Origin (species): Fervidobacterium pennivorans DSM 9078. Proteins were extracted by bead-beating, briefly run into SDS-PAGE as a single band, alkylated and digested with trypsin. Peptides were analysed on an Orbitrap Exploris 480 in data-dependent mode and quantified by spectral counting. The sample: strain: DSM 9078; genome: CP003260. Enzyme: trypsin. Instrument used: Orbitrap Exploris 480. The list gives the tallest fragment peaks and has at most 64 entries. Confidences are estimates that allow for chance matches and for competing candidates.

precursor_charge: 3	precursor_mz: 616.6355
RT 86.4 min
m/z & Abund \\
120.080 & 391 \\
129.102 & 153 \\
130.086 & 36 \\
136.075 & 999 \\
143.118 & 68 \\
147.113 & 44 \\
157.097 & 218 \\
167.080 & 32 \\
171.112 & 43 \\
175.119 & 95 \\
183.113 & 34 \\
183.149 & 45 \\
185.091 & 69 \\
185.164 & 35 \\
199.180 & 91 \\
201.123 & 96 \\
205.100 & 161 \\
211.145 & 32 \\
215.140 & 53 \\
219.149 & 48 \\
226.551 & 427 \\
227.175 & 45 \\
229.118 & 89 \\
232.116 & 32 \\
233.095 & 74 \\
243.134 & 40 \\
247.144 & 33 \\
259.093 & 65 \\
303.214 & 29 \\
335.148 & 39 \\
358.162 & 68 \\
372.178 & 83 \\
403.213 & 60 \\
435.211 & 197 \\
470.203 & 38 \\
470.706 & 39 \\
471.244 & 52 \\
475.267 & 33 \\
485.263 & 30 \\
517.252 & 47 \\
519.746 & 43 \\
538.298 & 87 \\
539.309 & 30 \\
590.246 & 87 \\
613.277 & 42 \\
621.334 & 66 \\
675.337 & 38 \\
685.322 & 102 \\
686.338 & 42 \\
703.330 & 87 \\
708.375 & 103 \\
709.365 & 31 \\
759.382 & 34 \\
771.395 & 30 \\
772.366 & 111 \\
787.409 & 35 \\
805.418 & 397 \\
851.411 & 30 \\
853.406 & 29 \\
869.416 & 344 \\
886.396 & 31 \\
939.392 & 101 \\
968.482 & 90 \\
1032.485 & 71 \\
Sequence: TMVEELLYPSM(ox)YTVR, 99%
Modified residues: oxidation on M11 | Chemical formula: C82H130N18O26S2 | Error: +0.1 ppm | Cleavages seen: 8 of 14 | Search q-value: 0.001 | Neutral mass: 1846.885 Da | Residues the ladder does not order: T1-M2, V3-E5, S10-M11, Y12-V14
What each peak is: Y immonium = 136.075; y7-CH4SO = 805.418; y7 = 869.416; y7²⁺ = 435.211; a2 = 205.100; y6 = 772.366; y1 = 175.119; y8-CH4SO = 968.482; b6 = 703.330; b5 = 590.246; y4 = 538.298; int(EEL) = 372.178; b2 = 233.095; y8 = 1032.485; int(VEE) = 358.162; y5-CH4SO = 621.334; y7-CH4SO²⁺ = 403.213; int(VEEL) = 471.244; a6 = 675.337; y7-H2O = 851.411; int(EELL) = 485.263